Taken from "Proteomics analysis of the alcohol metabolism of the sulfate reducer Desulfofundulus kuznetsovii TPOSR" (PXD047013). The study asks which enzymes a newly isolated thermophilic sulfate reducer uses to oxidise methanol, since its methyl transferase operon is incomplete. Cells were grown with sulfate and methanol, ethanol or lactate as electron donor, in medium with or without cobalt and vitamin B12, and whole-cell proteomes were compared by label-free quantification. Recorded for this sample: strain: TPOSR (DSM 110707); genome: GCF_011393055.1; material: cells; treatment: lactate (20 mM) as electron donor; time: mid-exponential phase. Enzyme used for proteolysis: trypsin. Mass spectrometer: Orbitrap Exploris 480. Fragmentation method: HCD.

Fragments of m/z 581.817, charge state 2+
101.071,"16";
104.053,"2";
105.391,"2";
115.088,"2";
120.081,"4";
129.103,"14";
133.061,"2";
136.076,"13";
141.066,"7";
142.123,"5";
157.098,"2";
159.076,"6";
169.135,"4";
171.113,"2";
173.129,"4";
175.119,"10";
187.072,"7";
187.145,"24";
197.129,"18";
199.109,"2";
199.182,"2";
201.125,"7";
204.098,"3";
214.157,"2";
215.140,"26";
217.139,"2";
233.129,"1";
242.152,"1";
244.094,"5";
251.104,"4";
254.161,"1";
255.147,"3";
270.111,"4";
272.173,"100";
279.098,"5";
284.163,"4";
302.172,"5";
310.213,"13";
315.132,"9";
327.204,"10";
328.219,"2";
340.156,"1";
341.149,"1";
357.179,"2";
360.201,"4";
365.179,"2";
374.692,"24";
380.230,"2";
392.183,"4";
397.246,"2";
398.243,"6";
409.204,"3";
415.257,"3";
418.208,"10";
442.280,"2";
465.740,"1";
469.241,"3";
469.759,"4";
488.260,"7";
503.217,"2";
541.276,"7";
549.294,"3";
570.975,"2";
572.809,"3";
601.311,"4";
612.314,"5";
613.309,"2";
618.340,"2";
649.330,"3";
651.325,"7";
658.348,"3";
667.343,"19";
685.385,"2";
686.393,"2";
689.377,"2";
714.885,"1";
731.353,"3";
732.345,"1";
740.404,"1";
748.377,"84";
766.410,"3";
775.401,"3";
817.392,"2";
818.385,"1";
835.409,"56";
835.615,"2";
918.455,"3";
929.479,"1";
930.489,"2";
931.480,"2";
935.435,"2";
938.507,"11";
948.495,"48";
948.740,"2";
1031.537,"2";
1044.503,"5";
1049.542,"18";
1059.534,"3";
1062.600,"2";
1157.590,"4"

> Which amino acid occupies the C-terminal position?
Arginine, written R.

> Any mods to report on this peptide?
The answer is no.

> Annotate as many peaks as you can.
101.071: imm(Q), 136.076: imm(Y), 173.129: LS-CO internal, 175.119: y1, 187.145: a2, 197.129: b2-H2O, 201.125: LS internal, 215.140: b2, 284.163: TLS-H2O internal, 302.172: TLS internal, 310.213: b3-H2O, 360.201: y3, 374.692: y6 2+, 397.246: b4-H2O, 409.204: y7-H2O 2+, 415.257: b4, 418.208: y7 2+, 465.740: y8-H2O 2+, 488.260: y4, 572.809: precursor-H2O 2+, 651.325: y5, 731.353: y6-NH3, 748.377: y6, 817.392: y7-H2O, 818.385: y7-NH3, 835.409: y7, 930.489: y8-H2O, 948.495: y8, 1031.537: y9-H2O, 1049.542: y9

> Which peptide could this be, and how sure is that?
ITLSPYQGQR, probability 99%

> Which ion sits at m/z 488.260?
The ion at m/z 488.260 is y4, corresponding to the last 4 residues (QGQR), charge 1+.

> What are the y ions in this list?
y1, y3, y4, y5, y6, y7, y8 and y9.

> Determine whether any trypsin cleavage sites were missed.
Missed sites: 0.

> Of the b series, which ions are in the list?
b2 and b4.